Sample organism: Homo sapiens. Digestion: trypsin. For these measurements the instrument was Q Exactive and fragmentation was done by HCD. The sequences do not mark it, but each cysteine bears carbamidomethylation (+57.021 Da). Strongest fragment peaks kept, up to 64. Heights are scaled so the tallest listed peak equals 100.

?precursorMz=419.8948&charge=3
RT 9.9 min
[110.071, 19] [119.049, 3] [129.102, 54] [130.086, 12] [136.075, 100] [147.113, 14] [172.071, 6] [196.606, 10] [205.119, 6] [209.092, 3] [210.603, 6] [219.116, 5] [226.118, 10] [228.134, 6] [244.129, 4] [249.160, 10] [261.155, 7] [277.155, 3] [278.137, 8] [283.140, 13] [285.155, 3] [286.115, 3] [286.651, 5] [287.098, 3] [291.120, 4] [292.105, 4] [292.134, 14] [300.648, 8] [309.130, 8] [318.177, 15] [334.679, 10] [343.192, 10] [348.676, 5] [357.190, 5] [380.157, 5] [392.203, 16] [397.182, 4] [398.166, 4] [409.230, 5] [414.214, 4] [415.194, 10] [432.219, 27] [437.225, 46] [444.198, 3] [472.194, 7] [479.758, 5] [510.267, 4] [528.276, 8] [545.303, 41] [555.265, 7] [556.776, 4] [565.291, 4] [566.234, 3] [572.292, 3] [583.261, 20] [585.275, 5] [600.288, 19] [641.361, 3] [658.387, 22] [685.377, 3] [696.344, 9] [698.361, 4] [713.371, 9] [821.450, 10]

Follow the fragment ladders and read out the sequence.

The 3+ precursor ion, m/z 419.8948, has neutral mass 1256.663 Da.

y ions in order from the C-terminus, measured from water plus a proton (19.018):
y1 147.113: +128.095 = K
y2 261.155: +114.042 = N
y3 318.177: +57.022 = G
y4 432.219: +114.042 = N
y5 545.303: +113.084 = L/I
y6 658.387: +113.084 = L/I
y7 821.450: +163.063 = Y
From the end of the y ladder to the whole peptide (MH+): 436.22 = residues not identified by this step

Series: b; read from: N-terminus; start: a proton (1.007):
b(n) 437.225: +436.218 = residues not identified by this step
b(n) 600.288: +163.063 = Y
b(n) 713.371: +113.083 = L/I

These singly charged ions give only part of the sequence: [436.218]YLLNGNK. Read L as L or I.

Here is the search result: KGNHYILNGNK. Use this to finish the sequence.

436.218 = KGNH (calculated 436.218)
Total: 1256.663 Da calculated, 1256.663 Da from the precursor.

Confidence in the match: 0.99
Fragment ions: 110.071 immonium H; 129.102 y1-H2O; 130.086 y1-NH3; 136.075 immonium Y; 147.113 y1; 172.071 int GN; 210.603 b4-NH3^2; 219.116 b4^2; 228.134 int LN; 244.129 y2-NH3; 249.160 int YI-CO; 261.155 y2; 277.155 int YI; 283.140 b3-NH3; 285.155 int LNG; 286.115 int NGN; 292.134 b5-NH3^2; 300.648 b5^2; 309.130 int GNH; 318.177 y3; 348.676 b6-NH3^2; 357.190 b6^2; 409.230 a4; 414.214 parent-NH3^3; 415.194 y4-NH3; 432.219 y4; 437.225 b4; 472.194 int GNHY; 479.758 y8^2; 528.276 y5-NH3; 545.303 y5; 556.776 y10-NH3^2; 565.291 y10^2; 572.292 a5; 583.261 b5-NH3; 600.288 b5; 641.361 y6-NH3; 658.387 y6; 685.377 a6; 696.344 b6-NH3; 713.371 b6; 821.450 y7